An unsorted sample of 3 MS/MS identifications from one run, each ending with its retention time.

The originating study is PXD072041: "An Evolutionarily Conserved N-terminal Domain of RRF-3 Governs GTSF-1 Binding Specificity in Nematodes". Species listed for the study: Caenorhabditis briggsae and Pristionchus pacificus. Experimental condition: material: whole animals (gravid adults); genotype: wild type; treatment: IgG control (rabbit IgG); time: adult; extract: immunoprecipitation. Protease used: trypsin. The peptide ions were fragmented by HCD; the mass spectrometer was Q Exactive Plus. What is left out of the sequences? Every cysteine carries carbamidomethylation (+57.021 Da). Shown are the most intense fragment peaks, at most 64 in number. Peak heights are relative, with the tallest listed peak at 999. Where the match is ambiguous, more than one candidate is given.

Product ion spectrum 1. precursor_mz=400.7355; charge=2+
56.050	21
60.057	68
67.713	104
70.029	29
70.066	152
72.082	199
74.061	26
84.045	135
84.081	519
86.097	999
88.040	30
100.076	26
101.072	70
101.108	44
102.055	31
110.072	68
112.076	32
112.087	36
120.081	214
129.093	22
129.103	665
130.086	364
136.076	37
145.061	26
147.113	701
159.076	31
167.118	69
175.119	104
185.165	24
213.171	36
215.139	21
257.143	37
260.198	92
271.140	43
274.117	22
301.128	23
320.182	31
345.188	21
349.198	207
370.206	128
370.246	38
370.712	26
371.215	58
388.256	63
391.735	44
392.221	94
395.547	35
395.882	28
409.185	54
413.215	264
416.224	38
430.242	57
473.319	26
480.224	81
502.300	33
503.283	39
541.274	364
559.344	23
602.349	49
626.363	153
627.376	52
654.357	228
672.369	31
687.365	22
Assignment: [+42.0106]-RVDGALK
Est. probability: 85%
Fragment annotation: {"immonium V": 72.082, "immonium K-NH3": 84.081, "immonium L/I": 86.097, "immonium D": 88.040, "immonium K": 101.108, "immonium R-NH3": 112.087, "y1-H2O": 129.103, "y1-NH3": 130.086, "y1": 147.113, "y2": 260.198, "b5(2+)": 271.140, "y4-H2O": 370.246, "y4": 388.256, "prec-NH3(2+)": 392.221, "b3": 413.215, "y5": 503.283, "b5": 541.274, "y6": 602.349, "a6": 626.363, "b6": 654.357}
RT (min): 27.2

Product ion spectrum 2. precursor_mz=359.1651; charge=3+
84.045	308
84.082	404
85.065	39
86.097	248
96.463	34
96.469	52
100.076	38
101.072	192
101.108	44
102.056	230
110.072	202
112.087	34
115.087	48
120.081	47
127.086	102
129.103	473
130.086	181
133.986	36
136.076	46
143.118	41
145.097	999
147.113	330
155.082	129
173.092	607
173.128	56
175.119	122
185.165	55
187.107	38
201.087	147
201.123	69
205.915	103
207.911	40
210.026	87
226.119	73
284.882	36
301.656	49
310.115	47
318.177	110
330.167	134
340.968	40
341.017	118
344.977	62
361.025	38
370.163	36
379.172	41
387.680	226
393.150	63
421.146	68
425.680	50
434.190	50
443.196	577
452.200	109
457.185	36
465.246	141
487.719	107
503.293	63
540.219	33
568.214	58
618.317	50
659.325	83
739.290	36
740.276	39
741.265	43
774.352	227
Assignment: TAEN[+0.9840]GHFGNK
Est. probability: 99%
Fragment annotation: {"immonium E-H2O": 84.045, "immonium K-NH3": 84.082, "immonium K": 101.108, "immonium E": 102.056, "immonium H": 110.072, "immonium F": 120.081, "y1-H2O": 129.103, "y1-NH3": 130.086, "a2": 145.097, "y1": 147.113, "b2-H2O": 155.082, "b2": 173.092, "AE internal": 201.087, "y5(2+)": 301.656, "N[+0.9840]GH internal": 310.115, "y3": 318.177, "y6(2+)": 330.167, "y7(2+)": 387.680, "y8-H2O(2+)": 443.196, "y8(2+)": 452.200, "N[+0.9840]GHF internal": 457.185, "y4": 465.246, "y9(2+)": 487.719, "y6": 659.325, "y7": 774.352}
RT (min): 16.2

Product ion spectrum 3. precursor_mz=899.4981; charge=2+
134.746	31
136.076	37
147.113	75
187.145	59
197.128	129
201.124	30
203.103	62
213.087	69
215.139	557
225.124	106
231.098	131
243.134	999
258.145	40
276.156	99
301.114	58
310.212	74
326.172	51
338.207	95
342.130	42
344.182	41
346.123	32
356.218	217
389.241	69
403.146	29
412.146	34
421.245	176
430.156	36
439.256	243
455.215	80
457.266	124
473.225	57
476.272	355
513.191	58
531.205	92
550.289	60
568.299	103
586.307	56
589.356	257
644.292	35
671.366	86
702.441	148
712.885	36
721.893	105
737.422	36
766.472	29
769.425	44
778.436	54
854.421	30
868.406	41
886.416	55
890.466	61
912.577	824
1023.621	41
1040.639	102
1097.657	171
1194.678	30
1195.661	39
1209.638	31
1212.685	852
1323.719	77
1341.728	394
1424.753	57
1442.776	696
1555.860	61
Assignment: ELITEN[+0.9840]GQPLLLSLEK
Est. probability: 99%
Fragment annotation: {"y1": 147.113, "LS internal": 201.124, "TE-CO internal": 203.103, "TE-H2O internal": 213.087, "a2": 215.139, "b2-H2O": 225.124, "TE internal": 231.098, "b2": 243.134, "y2-H2O": 258.145, "y2": 276.156, "N[+0.9840]GQ internal": 301.114, "ITE-H2O internal": 326.172, "b3-H2O": 338.207, "ITE internal": 344.182, "TEN[+0.9840] internal": 346.123, "b3": 356.218, "y3": 389.241, "TEN[+0.9840]G internal": 403.146, "EN[+0.9840]GQ internal": 430.156, "b4-H2O": 439.256, "b4": 457.266, "y4": 476.272, "b5-H2O": 568.299, "b5": 586.307, "y5": 589.356, "y12(2+)": 671.366, "y6": 702.441, "y13-H2O(2+)": 712.885, "y13(2+)": 721.893, "y14-H2O(2+)": 769.425, "y14(2+)": 778.436, "b8-H2O": 868.406, "b8": 886.416, "y8": 912.577, "y9": 1040.639, "y10": 1097.657, "y11-H2O": 1194.678, "y11-NH3": 1195.661, "b11": 1209.638, "y11": 1212.685, "y12-H2O": 1323.719, "y12": 1341.728, "y13-H2O": 1424.753, "y13": 1442.776, "y14": 1555.860}
RT (min): 87.2